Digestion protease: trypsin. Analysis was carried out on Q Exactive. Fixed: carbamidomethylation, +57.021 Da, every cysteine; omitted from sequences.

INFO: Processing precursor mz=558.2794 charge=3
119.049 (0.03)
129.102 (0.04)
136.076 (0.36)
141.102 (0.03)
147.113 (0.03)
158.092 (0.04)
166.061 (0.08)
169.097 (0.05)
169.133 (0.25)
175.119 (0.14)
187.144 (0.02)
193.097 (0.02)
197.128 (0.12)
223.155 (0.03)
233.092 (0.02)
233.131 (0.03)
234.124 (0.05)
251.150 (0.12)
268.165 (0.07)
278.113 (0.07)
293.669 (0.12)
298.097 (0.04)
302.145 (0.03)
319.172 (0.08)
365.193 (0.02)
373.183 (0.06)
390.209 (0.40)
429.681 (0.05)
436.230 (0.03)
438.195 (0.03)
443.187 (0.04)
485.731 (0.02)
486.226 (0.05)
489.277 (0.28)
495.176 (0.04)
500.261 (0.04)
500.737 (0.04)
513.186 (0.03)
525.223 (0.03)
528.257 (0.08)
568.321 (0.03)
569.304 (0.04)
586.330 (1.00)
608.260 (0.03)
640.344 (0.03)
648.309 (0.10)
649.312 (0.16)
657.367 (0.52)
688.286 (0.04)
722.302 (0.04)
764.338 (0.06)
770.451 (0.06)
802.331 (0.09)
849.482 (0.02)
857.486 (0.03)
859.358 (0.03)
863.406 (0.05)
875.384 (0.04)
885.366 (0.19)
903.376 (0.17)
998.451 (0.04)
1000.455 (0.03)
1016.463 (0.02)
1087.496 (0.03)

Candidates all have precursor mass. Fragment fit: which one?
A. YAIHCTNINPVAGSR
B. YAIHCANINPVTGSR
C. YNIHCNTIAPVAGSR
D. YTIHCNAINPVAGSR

Option C.

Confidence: secure, 99%
Peak annotations:
ion	m/z
y1+	175.119
y3+	319.172
y4+	390.209
y5+	489.277
y6+	586.330
y6++	293.669
y7+	657.367
y8+	770.451
b2+	278.113
b4+	528.257
b5+	688.286
b6+	802.331
b7+	903.376
b8+	1016.463
b9+	1087.496
y1-NH3+	158.092
y3-NH3+	302.145
y6-H2O+	568.321
y6-NH3+	569.304
y7-NH3+	640.344
b3-H2O+	373.183
b7-H2O+	885.366
b7-H2O++	443.187
b8-H2O+	998.451
a4+	500.261
a7+	875.384
int AP-CO	141.102
int AP	169.097
int PV-CO	169.133
int PV	197.128
int IH-CO	223.155
int IH	251.150
int APV	268.165
int HC	298.097
int NIH	365.193
int HCNT	513.186
int NIHC	525.223
Imm-Y	136.076